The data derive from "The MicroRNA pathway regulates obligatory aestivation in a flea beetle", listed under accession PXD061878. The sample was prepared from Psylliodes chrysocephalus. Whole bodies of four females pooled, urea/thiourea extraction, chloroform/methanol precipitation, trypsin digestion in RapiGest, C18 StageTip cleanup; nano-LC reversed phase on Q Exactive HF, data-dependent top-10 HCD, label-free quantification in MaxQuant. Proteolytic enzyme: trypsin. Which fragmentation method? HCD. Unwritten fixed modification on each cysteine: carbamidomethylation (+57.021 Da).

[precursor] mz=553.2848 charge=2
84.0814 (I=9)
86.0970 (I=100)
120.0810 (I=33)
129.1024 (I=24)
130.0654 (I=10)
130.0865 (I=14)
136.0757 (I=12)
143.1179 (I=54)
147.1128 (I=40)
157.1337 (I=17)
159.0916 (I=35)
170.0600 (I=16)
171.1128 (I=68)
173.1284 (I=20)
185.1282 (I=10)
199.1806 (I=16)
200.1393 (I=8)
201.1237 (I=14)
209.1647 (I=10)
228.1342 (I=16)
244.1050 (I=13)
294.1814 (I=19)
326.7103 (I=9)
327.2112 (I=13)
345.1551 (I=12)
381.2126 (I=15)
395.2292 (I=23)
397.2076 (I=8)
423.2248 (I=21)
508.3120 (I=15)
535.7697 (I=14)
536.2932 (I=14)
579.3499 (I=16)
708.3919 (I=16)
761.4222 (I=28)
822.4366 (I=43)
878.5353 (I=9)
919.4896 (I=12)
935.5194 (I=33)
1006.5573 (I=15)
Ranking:
1. WGTPFEQLK [90%]
PTMs: none
Chemical formula: C53H76N12O14
Bonds covered: 4 of 8
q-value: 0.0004
Protein: mitogen-activated protein kinase kinase (PSYICH_LOCUS13696, A0A9P0GH98)
Species: Psylliodes chrysocephalus
Measured neutral mass: 1104.555 Da
Order taken from the database: P4-L8
Matched peaks: 147.1128 [y1], 761.4222 [y6], 381.2126 [y6 2+], 919.4896 [y8], 244.1050 [b2], 345.1551 [b3], 129.1024 [y1-H2O], 130.0865 [y1-NH3], 423.2248 [y7-NH3 2+], 84.0814 [Imm-K-NH3], 86.0970 [Imm-L/I], 120.0810 [Imm-F], 159.0916 [Imm-W]
Further peaks fit a co-eluting peptide: VALNEALTFK (2+, m/z 553.32): 171.1128 [b2], 294.1814 [y2], 395.2292 [y3], 508.3120 [y4], 579.3499 [y5], 708.3919 [y6], 822.4366 [y7], 935.5194 [y8], 1006.5573 [y9]